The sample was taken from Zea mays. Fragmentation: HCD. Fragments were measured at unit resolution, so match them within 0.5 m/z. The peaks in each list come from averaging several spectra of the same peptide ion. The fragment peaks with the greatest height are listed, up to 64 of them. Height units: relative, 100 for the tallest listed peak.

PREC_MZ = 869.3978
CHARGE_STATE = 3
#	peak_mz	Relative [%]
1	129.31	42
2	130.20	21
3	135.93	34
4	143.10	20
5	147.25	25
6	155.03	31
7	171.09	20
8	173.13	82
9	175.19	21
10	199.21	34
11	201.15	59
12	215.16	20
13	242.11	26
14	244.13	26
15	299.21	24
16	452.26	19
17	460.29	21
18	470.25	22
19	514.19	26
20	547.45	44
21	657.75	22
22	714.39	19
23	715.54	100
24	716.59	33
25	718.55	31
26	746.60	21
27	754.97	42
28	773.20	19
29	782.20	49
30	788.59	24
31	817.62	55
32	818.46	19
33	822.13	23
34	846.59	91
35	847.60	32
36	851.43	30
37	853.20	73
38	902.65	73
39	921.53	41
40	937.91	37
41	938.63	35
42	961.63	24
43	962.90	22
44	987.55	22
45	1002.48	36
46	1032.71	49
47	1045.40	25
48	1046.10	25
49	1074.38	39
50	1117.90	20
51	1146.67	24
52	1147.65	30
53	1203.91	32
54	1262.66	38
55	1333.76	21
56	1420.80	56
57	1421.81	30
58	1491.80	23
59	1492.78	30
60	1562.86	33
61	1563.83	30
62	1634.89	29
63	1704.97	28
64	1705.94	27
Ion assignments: y1 (147.25), y4 (547.45), y6 (715.54), y7 (846.59), y8 (961.63), y9 (1032.71), y10 (1147.65), y11 (1262.66), y12 (1333.76), y13 (1420.80), y14 (1491.80), y14++ (746.60), y15 (1562.86), y15++ (782.20), y16++ (817.62), y17 (1704.97), y17++ (853.20), y18++ (902.65), y20++ (1002.48), y21++ (1045.40), y22++ (1074.38), y23++ (1117.90), y25++ (1203.91), b2 (201.15), b5 (460.29), y1-H2O (129.31), y15-H2O++ (773.20), b3-NH3 (299.21), b8-H2O (714.39), a2 (173.13), y6 M+1 (716.59), y7 M+1 (847.60), y13 M+1 (1421.81), y15 M+1 (1563.83), y17 M+1 (1705.94)
Sequence: AEDGSGSQAVAAAASADDADMPAPFRK
Confidence: high, 99%
Formula: C107H168N32O42S | Monoisotopic mass: 2605.1715 Da | Intensity explained: 64% | Order not shown by the fragments: A1-E2, D3-G4, Q8-A9, P22-A23, P24-R26